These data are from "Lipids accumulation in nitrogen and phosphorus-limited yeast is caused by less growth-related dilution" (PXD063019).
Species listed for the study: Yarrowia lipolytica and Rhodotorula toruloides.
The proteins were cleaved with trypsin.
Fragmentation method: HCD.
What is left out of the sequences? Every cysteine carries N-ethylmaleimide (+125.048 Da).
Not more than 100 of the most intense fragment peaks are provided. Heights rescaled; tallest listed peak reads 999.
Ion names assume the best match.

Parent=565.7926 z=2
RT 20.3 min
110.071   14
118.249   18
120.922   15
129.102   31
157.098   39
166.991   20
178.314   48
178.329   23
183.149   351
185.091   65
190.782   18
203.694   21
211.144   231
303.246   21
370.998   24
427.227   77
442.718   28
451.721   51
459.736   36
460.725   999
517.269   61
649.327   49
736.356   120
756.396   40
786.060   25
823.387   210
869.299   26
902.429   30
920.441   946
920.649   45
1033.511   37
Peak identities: 157.098 -> internal-PS-CO; 183.149 -> a2; 185.091 -> internal-PS; 211.144 -> b2; 451.721 -> y10-H2O 2+; 460.725 -> y10 2+; 517.269 -> y11 2+; 649.327 -> y7; 736.356 -> y8; 823.387 -> y9; 902.429 -> y10-H2O; 920.441 -> y10; 1033.511 -> y11
Putative peptide: PLPSSSSAGTAR - 90%
Mods: none | Elemental formula: C46H79N15O18 | Calculated monoisotopic mass: 1129.5728 Da | Error: -1.9 ppm | Bonds covered: 5 of 11 | Observed mass: 1129.571 Da